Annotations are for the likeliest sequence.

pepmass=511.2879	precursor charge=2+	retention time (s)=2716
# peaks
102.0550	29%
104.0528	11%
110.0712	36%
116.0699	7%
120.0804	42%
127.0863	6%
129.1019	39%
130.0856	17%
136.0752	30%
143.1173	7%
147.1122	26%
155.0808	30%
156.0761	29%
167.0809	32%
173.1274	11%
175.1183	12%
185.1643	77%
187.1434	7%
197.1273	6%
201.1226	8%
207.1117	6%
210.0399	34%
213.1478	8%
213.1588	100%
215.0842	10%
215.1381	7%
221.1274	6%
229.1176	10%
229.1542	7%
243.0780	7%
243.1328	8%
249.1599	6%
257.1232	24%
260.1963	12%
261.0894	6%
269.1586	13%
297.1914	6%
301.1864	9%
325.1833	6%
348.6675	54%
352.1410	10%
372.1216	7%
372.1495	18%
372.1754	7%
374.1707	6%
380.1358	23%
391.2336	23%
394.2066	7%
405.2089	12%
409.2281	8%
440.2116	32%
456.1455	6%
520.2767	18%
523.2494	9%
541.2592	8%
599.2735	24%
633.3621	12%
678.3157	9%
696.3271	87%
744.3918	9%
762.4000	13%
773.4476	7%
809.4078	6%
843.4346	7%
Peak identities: 110.0712 Imm-H; 127.0863 internal PG-CO; 155.0808 internal PG; 156.0761 y1+; 185.1643 a2+; 201.1226 internal ID-CO; 213.1588 b2+; 229.1176 internal ID; 257.1232 y2+; 325.1833 internal IPGG; 348.6675 y7++; 372.1495 y3+; 405.2089 y8++; 440.2116 internal PGGID; 541.2592 internal PGGIDT; 599.2735 y6+; 678.3157 y7-H2O+; 696.3271 y7+; 809.4078 y8+
Interpretation: LVIPGGIDTH (almost certain)
Intensity explained: 49%
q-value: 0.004
Cleavage: one end was not made by the enzyme
Residues the ladder does not order: L1-V2, G5-I7

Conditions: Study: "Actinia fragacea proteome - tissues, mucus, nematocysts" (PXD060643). This one is from Actinia fragacea. The sample: extract: SDT buffer protein extract, trypsin digest. Digestion: trypsin. Instrument: Q Exactive HF.